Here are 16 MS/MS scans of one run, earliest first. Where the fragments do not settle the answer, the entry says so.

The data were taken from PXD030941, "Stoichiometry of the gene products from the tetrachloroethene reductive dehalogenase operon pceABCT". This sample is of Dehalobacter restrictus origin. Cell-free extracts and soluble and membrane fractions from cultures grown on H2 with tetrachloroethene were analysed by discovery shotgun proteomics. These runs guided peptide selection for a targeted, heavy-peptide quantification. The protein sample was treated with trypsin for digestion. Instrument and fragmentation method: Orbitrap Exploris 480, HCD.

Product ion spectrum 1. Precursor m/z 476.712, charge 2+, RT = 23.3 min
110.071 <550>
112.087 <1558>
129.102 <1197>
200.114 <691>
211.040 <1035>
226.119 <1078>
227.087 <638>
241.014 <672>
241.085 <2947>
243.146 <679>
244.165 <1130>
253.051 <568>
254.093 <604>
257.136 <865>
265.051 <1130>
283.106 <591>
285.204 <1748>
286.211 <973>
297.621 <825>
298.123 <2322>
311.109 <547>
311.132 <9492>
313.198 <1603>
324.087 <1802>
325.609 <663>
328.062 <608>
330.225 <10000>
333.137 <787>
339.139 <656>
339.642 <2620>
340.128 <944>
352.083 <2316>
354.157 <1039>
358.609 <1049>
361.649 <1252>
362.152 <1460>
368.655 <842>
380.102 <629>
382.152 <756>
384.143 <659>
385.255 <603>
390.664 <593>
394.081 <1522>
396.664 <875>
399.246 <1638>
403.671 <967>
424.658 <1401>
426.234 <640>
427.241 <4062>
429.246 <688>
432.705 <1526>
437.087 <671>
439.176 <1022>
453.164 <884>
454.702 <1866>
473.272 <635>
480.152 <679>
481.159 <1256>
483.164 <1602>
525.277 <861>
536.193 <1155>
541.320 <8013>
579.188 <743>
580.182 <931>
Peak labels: -
Proposed peptide: unassigned
Measured neutral mass: 951.409 Da

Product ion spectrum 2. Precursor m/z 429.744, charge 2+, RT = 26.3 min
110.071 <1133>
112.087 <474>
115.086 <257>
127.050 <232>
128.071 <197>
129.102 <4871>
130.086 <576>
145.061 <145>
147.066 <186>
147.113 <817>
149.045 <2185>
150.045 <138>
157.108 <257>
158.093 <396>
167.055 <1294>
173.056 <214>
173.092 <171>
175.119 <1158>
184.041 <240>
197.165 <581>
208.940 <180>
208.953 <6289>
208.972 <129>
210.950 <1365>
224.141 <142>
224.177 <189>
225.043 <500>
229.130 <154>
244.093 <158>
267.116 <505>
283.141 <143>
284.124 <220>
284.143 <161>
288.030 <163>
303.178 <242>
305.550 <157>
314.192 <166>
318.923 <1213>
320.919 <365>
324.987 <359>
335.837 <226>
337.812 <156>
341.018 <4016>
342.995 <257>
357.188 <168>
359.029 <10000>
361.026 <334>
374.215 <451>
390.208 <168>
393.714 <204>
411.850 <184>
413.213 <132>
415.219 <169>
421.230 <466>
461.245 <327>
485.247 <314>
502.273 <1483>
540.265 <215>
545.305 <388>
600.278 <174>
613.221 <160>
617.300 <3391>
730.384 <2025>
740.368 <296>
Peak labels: 175.119 = y1, 303.178 = y3, 374.215 = y4, 502.273 = y5, 617.300 = y6, 730.384 = y7, 157.108 = y1-H2O, 158.093 = y1-NH3, 229.130 = y2-NH3, 357.188 = y4-NH3, 485.247 = y5-NH3, 600.278 = y6-NH3, 224.177 = b2-H2O, 421.230 = prec-NH3++, 112.087 = immonium R-NH3
Proposed peptide: KIDQAGAR, probability 98%
Modifications: none; Protein: Chromosome partition protein Smc (smc, A0A857DN89); Measured neutral mass: 857.473 Da; Order taken from the database: G6-A7

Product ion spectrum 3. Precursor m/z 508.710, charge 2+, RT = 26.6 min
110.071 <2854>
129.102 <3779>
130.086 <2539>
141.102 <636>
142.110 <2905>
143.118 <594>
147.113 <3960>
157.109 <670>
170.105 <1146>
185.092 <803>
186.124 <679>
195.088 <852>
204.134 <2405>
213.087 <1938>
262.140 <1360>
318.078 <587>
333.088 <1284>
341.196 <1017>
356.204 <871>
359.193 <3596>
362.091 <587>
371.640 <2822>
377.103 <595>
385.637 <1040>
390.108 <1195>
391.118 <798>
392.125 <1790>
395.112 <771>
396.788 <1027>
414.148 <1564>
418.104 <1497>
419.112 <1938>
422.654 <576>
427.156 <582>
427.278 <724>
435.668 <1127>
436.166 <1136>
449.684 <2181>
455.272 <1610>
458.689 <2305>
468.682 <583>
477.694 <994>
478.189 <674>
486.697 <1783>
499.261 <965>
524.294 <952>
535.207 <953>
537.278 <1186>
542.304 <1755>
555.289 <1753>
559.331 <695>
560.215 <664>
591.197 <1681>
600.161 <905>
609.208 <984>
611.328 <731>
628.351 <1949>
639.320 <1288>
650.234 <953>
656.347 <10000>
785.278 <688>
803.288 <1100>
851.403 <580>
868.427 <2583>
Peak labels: -
Proposed peptide: no confident match
Measured neutral mass: 1015.405 Da
Part of the spectrum fits: RQAVSNPDK (2+), giving 147.113 = y1, 262.140 = y2, 356.204 = b3, 359.193 = y3, 455.272 = b4, 542.304 = b5, 656.347 = b6, 868.427 = b8

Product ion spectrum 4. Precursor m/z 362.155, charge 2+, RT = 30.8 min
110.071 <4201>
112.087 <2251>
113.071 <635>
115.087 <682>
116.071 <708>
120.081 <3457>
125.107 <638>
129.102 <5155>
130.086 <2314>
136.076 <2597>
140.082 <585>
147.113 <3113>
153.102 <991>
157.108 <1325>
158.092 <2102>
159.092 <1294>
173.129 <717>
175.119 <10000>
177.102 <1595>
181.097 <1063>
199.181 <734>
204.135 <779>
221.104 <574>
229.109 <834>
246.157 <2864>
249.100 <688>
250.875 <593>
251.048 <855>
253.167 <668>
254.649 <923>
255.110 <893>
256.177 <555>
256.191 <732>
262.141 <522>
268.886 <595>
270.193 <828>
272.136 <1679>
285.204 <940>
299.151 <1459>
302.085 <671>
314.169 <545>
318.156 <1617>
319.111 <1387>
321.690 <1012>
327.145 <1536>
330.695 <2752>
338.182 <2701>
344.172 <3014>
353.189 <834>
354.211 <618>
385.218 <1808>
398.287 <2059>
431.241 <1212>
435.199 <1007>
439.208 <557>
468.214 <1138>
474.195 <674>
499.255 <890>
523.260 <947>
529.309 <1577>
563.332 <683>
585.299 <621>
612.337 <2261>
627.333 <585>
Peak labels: -
Proposed peptide: none found
Measured neutral mass: 722.295 Da

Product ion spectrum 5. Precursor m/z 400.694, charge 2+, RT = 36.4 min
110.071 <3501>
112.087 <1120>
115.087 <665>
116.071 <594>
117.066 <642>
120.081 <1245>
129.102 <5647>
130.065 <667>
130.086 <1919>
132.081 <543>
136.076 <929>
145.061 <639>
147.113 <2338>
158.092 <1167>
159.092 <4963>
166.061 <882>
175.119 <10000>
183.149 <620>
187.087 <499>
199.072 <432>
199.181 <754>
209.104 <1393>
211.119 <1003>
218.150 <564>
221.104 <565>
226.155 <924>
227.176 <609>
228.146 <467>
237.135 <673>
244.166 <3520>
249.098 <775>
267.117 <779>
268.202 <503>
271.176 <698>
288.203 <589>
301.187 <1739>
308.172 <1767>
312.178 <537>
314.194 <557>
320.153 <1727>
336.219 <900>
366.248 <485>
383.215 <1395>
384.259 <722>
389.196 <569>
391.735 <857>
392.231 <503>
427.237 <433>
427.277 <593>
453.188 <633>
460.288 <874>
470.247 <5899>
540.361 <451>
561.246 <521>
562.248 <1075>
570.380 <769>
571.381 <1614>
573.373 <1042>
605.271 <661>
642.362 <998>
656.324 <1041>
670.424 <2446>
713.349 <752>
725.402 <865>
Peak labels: -
Proposed peptide: no confident match
Measured neutral mass: 799.373 Da

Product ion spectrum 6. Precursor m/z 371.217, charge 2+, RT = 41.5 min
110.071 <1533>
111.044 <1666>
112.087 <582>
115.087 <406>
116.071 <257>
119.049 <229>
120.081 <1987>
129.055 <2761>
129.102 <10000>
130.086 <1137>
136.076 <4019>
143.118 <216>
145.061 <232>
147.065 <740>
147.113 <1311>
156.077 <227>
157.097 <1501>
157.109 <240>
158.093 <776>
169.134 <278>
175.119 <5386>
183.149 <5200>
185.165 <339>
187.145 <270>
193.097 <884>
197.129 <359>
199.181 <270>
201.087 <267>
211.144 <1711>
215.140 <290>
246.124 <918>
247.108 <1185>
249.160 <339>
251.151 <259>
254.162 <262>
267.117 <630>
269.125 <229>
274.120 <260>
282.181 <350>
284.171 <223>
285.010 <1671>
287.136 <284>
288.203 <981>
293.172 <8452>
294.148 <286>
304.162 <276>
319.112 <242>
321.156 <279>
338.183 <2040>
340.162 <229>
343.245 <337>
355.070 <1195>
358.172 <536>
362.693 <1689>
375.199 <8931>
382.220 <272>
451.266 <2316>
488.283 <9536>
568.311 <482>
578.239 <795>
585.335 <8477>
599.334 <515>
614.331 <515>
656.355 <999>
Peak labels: 175.119 = y1, 304.162 = y2, 375.199 = y3, 488.283 = y4, 585.335 = y5, 293.172 = y5++, 157.097 = b2, 157.109 = y1-H2O, 158.093 = y1-NH3, 287.136 = y2-NH3, 358.172 = y3-NH3, 568.311 = y5-NH3, 129.102 = a2, 169.134 = internal VP-CO, 183.149 = internal PL-CO, 197.129 = internal VP, 201.087 = internal AE, 211.144 = internal PL, 282.181 = internal PLA, 112.087 = immonium R-NH3
Proposed peptide: GVPLAER, probability 85%
Modifications: none; Protein: Bifunctional protein PyrR (pyrR, A0A857DIK2); Measured neutral mass: 740.419 Da; Order taken from the database: G1-V2

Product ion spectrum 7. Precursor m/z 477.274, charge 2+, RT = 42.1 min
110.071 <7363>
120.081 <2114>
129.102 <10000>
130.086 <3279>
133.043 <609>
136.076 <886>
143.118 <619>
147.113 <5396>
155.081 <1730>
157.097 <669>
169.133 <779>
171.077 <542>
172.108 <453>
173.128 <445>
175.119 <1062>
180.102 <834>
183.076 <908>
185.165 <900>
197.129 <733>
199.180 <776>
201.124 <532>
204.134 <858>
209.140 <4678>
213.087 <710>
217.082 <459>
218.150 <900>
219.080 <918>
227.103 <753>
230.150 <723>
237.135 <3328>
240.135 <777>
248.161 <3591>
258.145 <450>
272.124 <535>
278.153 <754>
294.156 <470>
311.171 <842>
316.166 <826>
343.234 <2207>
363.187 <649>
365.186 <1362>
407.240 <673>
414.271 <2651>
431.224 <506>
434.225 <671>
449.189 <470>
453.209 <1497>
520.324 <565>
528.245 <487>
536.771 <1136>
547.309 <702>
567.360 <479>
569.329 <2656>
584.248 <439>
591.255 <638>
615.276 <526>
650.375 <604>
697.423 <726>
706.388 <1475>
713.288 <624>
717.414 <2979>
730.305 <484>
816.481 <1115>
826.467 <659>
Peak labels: -
Proposed peptide: no confident match
Measured neutral mass: 952.533 Da

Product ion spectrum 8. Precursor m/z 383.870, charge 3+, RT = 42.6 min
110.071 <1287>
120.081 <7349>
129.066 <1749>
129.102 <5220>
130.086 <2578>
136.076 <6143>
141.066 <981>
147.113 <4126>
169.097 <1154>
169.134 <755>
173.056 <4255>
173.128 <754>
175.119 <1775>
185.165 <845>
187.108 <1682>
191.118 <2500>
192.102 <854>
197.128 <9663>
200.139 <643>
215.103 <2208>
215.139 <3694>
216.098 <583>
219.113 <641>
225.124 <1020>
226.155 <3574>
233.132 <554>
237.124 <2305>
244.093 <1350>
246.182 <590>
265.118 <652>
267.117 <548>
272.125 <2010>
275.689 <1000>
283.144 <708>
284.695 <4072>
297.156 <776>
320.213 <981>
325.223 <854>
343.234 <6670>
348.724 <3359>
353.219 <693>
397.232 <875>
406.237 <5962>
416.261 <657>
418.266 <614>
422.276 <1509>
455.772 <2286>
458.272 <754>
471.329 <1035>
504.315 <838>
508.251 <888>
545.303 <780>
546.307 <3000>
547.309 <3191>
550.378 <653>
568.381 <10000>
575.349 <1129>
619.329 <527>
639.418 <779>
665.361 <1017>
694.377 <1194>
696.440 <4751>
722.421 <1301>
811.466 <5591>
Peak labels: 147.113 = y1, 504.315 = y5, 575.349 = y6, 722.421 = y7, 265.118 = b2, 129.102 = y1-H2O, 130.086 = y1-NH3, 237.124 = a2, 120.081 = immonium F, 136.076 = immonium Y
Proposed peptide: YTYFASAAKK, probability 75%
Measured neutral mass: 1148.588 Da

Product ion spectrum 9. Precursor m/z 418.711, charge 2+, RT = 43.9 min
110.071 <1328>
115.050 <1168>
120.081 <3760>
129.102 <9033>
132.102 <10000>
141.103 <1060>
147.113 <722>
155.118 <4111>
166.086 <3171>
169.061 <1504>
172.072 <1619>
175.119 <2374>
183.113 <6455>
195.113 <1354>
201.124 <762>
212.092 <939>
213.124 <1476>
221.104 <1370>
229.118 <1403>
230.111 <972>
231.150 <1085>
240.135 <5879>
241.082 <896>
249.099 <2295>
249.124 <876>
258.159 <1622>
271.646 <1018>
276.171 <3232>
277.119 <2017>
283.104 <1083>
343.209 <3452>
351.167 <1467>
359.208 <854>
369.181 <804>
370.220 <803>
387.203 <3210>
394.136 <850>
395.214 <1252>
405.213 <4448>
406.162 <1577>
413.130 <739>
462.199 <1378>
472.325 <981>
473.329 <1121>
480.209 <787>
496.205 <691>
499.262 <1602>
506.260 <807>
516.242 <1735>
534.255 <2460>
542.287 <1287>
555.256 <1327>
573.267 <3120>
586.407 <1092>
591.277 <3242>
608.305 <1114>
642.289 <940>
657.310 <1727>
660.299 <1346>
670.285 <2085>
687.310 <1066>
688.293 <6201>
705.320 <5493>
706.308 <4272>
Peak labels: 132.102 = y1, 276.171 = b2, 405.213 = b3, 534.255 = b4, 591.277 = b5, 705.320 = b6, 229.118 = y2-NH3, 258.159 = b2-H2O, 387.203 = b3-H2O, 516.242 = b4-H2O, 573.267 = b5-H2O, 687.310 = b6-H2O, 688.293 = b6-NH3, 506.260 = a4, 406.162 = internal FEE, 120.081 = immonium F
Proposed peptide: KFEEGNI, probability 75%
Measured neutral mass: 835.407 Da

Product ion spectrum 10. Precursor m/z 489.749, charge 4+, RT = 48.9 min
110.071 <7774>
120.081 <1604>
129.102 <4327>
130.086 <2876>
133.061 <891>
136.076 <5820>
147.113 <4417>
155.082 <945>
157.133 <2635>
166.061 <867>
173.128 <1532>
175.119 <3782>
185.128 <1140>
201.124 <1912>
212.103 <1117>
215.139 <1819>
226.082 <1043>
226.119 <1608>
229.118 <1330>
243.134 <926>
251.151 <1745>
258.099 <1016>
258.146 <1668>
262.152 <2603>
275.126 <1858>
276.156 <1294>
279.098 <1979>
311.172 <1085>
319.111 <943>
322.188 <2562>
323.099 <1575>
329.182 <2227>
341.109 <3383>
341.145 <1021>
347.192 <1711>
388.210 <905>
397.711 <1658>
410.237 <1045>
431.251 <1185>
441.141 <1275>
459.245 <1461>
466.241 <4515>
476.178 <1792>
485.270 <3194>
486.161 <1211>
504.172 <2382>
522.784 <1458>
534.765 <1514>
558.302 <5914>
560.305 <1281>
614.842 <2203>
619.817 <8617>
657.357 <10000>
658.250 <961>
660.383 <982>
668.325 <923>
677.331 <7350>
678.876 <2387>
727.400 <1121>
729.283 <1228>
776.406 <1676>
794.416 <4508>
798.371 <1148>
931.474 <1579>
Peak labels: -
Proposed peptide: no confident match
Measured neutral mass: 1954.967 Da

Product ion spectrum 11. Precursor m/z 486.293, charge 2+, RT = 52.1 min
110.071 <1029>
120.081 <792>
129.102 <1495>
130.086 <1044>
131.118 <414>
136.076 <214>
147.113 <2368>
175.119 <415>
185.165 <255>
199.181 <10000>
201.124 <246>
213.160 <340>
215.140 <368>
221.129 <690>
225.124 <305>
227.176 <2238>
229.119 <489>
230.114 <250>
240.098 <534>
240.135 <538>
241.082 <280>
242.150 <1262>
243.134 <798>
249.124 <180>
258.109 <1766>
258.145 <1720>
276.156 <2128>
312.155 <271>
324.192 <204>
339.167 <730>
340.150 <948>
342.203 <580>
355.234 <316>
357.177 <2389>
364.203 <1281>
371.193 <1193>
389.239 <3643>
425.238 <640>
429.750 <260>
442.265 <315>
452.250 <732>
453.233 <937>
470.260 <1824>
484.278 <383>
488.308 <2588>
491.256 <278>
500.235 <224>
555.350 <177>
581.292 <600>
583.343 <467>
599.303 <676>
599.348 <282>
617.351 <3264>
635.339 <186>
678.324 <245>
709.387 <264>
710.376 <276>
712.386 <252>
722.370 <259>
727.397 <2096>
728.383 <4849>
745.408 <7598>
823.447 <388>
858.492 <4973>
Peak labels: 147.113 = y1, 276.156 = y2, 389.239 = y3, 488.308 = y4, 617.351 = y5, 745.408 = y6, 858.492 = y7, 429.750 = y7++, 227.176 = b2, 355.234 = b3, 484.278 = b4, 583.343 = b5, 129.102 = y1-H2O, 130.086 = y1-NH3, 258.145 = y2-H2O, 727.397 = y6-H2O, 728.383 = y6-NH3, 364.203 = y6-H2O++, 199.181 = a2, 555.350 = a5, 185.165 = internal VL-CO, 201.124 = internal EV-CO, 213.160 = internal VL, 215.140 = internal LE-CO, 225.124 = internal LE-H2O, 229.119 = internal EV, 230.114 = internal QE-CO, 240.098 = internal QE-H2O, 242.150 = internal LQ, 243.134 = internal LE, 258.109 = internal QE, 324.192 = internal EVL-H2O, 339.167 = internal QEV-H2O, 342.203 = internal EVL, 357.177 = internal QEV, 371.193 = internal LQE, 470.260 = internal LQEV
Proposed peptide: ILQEVLEK, probability 99%
Modifications: none; Protein: Acetolactate synthase (ilvB, A0A857DJV9); Measured neutral mass: 970.571 Da; Order taken from the database: none

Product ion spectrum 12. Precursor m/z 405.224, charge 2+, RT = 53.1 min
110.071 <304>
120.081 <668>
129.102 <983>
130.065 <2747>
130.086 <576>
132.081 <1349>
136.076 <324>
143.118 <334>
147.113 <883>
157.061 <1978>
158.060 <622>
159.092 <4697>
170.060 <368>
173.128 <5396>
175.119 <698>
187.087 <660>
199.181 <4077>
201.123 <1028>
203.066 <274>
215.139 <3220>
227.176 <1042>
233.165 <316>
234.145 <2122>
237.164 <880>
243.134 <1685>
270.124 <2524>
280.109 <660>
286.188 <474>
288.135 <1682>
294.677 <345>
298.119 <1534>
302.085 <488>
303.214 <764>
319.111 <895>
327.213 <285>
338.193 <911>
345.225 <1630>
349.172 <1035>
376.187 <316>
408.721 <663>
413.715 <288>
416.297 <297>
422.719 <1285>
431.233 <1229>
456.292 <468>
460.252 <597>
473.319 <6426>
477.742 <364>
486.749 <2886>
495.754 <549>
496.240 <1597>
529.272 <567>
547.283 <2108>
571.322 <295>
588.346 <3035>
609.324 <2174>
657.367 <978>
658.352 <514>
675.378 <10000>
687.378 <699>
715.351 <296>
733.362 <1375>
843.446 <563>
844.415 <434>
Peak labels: 147.113 = y1, 234.145 = y2, 349.172 = y3, 496.240 = y4, 609.324 = y5, 201.123 = b2, 129.102 = y1-H2O, 130.086 = y1-NH3, 173.128 = a2, 120.081 = immonium F
Proposed peptide: SLIFDSK, probability 75%
Measured neutral mass: 808.433 Da

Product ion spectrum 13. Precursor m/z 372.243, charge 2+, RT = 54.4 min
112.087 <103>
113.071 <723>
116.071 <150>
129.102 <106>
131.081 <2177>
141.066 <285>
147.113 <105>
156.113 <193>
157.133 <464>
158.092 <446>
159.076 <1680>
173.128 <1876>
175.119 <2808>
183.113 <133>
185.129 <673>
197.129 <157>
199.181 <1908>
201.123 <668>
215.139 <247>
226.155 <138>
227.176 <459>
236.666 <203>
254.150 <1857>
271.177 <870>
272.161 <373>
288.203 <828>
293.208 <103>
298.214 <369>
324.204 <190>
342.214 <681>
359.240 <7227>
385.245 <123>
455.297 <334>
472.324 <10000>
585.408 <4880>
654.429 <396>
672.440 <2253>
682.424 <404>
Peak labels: 175.119 = y1, 288.203 = y2, 359.240 = y3, 472.324 = y4, 236.666 = y4++, 585.408 = y5, 293.208 = y5++, 672.440 = y6, 159.076 = b2, 272.161 = b3, 385.245 = b4, 158.092 = y1-NH3, 271.177 = y2-NH3, 342.214 = y3-NH3, 455.297 = y4-NH3, 654.429 = y6-H2O, 141.066 = b2-H2O, 254.150 = b3-H2O, 131.081 = a2, 157.133 = internal IA-CO, 173.128 = internal SL-CO, 183.113 = internal SL-H2O, 185.129 = internal IA, 199.181 = internal LI-CO, 201.123 = internal SL, 227.176 = internal LI, 298.214 = internal LIA, 112.087 = immonium R-NH3
Proposed peptide: ASLIALR, probability 95%
Modifications: none; Protein: AbrB/MazE/SpoVT family DNA-binding domain-containing protein (GQ588_08465, A0A857DH82); Measured neutral mass: 742.471 Da; Order taken from the database: none

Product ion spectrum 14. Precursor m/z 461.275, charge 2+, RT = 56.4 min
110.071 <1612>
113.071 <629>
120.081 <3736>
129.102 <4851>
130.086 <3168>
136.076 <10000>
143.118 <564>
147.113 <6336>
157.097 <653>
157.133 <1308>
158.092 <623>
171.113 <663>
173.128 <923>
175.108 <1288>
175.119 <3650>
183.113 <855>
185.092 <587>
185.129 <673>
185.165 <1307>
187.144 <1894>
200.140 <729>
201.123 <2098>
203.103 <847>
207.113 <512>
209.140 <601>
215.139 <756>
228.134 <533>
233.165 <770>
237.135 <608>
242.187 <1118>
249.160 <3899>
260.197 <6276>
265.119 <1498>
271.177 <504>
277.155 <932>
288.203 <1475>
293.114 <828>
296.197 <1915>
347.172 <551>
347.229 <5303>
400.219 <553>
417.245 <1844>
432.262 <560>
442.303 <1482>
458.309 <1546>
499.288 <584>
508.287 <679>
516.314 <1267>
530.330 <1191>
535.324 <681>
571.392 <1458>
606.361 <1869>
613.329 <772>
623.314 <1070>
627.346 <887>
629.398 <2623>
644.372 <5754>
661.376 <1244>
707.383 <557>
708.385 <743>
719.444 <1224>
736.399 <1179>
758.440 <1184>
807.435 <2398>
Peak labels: 147.113 = y1, 260.197 = y2, 535.324 = y5, 606.361 = y6, 719.444 = y7, 203.103 = b2, 129.102 = y1-H2O, 130.086 = y1-NH3, 242.187 = y2-H2O, 185.092 = b2-H2O, 175.108 = a2, 347.172 = internal AGAF, 120.081 = immonium F
Proposed peptide: TTIAGAFIK, probability 90%
Modifications: none; Measured neutral mass: 920.535 Da; Order taken from the database: G5-F7
Looks chimeric with: LYNILER (2+), giving 175.119 = y1, 277.155 = b2, 417.245 = y3, 530.330 = y4, 644.372 = y5, 807.435 = y6

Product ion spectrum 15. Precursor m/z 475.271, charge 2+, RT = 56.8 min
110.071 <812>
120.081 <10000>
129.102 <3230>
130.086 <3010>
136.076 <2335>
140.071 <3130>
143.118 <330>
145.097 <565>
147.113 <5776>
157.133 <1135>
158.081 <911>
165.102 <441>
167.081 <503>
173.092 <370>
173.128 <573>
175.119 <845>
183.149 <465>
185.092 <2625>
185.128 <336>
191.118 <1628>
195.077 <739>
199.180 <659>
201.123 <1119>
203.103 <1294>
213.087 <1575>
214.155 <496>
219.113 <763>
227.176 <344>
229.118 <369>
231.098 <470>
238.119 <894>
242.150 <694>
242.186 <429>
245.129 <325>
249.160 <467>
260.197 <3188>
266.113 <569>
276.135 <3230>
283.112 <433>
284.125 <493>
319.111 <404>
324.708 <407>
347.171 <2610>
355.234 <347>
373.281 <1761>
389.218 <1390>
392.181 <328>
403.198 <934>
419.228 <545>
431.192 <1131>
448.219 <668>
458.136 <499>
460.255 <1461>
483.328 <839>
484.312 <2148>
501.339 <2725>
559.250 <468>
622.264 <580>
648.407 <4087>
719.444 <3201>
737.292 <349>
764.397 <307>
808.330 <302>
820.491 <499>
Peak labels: 147.113 = y1, 260.197 = y2, 373.281 = y3, 501.339 = y4, 648.407 = y5, 324.708 = y5++, 719.444 = y6, 820.491 = y7, 231.098 = b2, 129.102 = y1-H2O, 130.086 = y1-NH3, 242.186 = y2-H2O, 483.328 = y4-H2O, 484.312 = y4-NH3, 213.087 = b2-H2O, 284.125 = b3-H2O, 431.192 = b4-H2O, 559.250 = b5-H2O, 203.103 = a2, 145.097 = internal TA-CO, 173.092 = internal TA, 191.118 = internal AF-CO, 199.180 = internal II-CO, 214.155 = internal QI-CO, 219.113 = internal AF, 227.176 = internal II, 242.150 = internal QI, 276.135 = internal FQ, 347.171 = internal AFQ, 355.234 = internal QII, 389.218 = internal FQI, 448.219 = internal TAFQ, 460.255 = internal AFQI, 120.081 = immonium F
Proposed peptide: ETAFQIIK, probability 99%
Modifications: none; Protein: histidine kinase (GQ588_07475, A0A857DIN9); Measured neutral mass: 948.527 Da; Order taken from the database: none

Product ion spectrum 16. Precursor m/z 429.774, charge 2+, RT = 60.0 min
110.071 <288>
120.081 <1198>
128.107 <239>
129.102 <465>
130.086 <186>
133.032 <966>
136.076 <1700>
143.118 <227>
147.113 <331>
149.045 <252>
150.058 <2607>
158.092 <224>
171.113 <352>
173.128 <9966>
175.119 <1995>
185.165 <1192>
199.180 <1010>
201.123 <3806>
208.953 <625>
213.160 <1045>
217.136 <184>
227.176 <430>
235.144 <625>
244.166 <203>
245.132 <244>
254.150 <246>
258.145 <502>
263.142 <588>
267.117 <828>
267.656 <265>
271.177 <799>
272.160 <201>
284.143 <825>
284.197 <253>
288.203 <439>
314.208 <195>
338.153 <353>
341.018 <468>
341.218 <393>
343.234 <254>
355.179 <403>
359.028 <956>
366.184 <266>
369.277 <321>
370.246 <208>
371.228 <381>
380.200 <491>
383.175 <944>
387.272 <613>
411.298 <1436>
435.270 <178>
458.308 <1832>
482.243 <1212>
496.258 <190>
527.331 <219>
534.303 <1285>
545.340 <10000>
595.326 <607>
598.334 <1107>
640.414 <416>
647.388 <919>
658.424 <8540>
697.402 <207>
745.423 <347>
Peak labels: 175.119 = y1, 288.203 = y2, 387.272 = y3, 458.308 = y4, 545.340 = y5, 658.424 = y6, 201.123 = b2, 314.208 = b3, 158.092 = y1-NH3, 271.177 = y2-NH3, 370.246 = y3-NH3, 527.331 = y5-H2O, 640.414 = y6-H2O, 173.128 = a2, 143.118 = internal AV-CO, 171.113 = internal AV, 185.165 = internal VI-CO, 199.180 = internal LI-CO, 213.160 = internal VI, 227.176 = internal LI, 254.150 = internal ISA-H2O, 258.145 = internal SAV, 272.160 = internal ISA, 284.197 = internal AVI, 371.228 = internal ISAV
Proposed peptide: SLISAVIR, probability 45% or SIISAVIR, probability 45%
Measured neutral mass: 857.533 Da